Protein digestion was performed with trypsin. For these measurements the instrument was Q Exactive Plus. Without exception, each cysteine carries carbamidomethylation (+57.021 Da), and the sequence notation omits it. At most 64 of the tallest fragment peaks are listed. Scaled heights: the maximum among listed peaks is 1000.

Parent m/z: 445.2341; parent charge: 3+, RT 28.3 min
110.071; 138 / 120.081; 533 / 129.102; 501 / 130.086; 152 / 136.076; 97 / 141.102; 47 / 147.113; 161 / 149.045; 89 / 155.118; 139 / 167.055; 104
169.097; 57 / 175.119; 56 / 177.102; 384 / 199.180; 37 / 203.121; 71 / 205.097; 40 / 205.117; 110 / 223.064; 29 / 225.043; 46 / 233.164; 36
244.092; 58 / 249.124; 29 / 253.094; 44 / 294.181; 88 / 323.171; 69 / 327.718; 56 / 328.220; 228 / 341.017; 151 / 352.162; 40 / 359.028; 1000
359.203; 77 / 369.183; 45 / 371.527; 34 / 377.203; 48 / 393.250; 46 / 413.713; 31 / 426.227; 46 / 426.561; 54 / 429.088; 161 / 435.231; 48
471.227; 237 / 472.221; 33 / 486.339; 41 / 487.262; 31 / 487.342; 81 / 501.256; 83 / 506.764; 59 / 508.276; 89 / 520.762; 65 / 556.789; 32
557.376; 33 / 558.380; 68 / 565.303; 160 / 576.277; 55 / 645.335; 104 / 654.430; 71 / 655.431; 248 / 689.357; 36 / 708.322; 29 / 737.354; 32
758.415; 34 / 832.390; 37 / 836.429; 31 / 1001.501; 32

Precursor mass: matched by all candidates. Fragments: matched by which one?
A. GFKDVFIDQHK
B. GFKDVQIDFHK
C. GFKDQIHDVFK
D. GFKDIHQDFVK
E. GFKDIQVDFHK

C = GFKDQIHDVFK. Matched ions (b and y): 5 for A, 5 for B, 16 for C, 9 for D and 8 for E.

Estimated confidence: 99%
What each peak is:
- 147.113: y1
- 294.181: y2
- 393.250: y3
- 508.276: y4
- 645.335: y5
- 323.171: y5(2+)
- 758.415: y6
- 1001.501: y8
- 501.256: y8(2+)
- 565.303: y9(2+)
- 377.203: y9(3+)
- 426.227: y10(3+)
- 205.097: b2
- 576.277: b5
- 689.357: b6
- 413.713: b7(2+)
- 471.227: b8(2+)
- 520.762: b9(2+)
- 129.102: y1-18
- 130.086: y1-17
- 435.231: y7-17(2+)
- 556.789: y9-17(2+)
- 177.102: a2
- 352.162: internal HDV
- 110.071: immonium H
- 120.081: immonium F
- 426.561: y10(3+) isotope